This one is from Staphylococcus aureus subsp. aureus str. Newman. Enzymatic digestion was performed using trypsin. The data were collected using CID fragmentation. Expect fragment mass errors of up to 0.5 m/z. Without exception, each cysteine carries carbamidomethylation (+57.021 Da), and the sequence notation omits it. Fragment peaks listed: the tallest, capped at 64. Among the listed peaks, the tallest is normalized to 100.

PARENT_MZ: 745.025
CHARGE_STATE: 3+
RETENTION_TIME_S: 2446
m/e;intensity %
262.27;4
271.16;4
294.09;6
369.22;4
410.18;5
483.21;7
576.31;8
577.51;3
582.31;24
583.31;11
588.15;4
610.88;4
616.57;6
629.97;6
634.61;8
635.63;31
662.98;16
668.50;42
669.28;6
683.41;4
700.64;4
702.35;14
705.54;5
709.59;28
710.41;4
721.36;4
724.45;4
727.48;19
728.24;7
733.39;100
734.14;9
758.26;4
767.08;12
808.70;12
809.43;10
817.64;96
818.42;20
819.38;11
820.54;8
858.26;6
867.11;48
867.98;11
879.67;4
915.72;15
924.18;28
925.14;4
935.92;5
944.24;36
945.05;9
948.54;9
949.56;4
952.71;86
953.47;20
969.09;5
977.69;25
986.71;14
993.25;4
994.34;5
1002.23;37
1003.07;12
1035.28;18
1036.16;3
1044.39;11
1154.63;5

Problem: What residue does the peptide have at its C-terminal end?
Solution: K = lysine.

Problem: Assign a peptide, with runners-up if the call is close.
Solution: ETVGNVTDNKNLENEGKEDK (prob. 99%)

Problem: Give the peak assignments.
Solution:
262.27 → y2
369.22 → b4-H2O
410.18 → y7²⁺
483.21 → b5-H2O
576.31 → y5
577.51 → y5 isotope
582.31 → b6-H2O
634.61 → b12-H2O²⁺
635.63 → y17³⁺
668.50 → y18³⁺
683.41 → b7-H2O
702.35 → y19³⁺
709.59 → y12²⁺
767.08 → y13²⁺
817.64 → y14²⁺
867.11 → y15²⁺
924.18 → y16²⁺
948.54 → y8
949.56 → y8 isotope
952.71 → y17²⁺
977.69 → b18-H2O²⁺
986.71 → b18²⁺
1002.23 → y18²⁺
1044.39 → b19²⁺ or y9-NH3
1154.63 → b11-H2O

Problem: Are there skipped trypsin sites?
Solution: 2, C-terminal to K10 and K17.

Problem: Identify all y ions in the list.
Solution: y2, y5, y7, y8, y12, y13, y14, y15, y16, y17, y18 and y19.